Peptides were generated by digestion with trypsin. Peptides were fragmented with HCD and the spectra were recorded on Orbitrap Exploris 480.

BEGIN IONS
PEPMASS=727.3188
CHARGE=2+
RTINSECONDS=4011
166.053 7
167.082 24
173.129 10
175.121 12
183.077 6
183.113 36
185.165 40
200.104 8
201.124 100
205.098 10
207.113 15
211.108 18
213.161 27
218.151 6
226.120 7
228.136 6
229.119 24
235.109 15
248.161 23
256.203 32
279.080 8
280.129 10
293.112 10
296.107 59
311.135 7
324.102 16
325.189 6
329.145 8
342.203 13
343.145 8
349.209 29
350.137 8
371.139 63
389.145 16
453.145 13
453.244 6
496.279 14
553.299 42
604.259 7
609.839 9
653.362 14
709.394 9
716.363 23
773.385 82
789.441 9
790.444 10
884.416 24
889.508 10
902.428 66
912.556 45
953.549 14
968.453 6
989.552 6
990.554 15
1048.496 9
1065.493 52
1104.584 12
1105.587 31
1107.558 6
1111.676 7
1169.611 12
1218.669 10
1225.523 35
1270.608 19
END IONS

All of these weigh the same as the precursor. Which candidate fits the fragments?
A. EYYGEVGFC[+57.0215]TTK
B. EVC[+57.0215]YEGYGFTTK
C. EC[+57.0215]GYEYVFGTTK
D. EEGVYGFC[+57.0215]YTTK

B

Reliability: confident, 99%
Fragment assignments: y2+ 248.16, y3+ 349.21, y4+ 496.28, y5+ 553.30, y6+ 716.36, y7+ 773.39, y8+ 902.43, y9+ 1065.49, y10+ 1225.52, b2+ 229.12, y8-H2O+ 884.42, y10-H2O++ 604.26, b2-H2O+ 211.11, b3-H2O+ 371.14, a2+ 201.12, internal-GF 205.10, internal-YE 293.11, internal-C[+57.0215]Y-CO 296.11, internal-C[+57.0215]Y 324.10, internal-YEG 350.14, internal-C[+57.0215]YE 453.15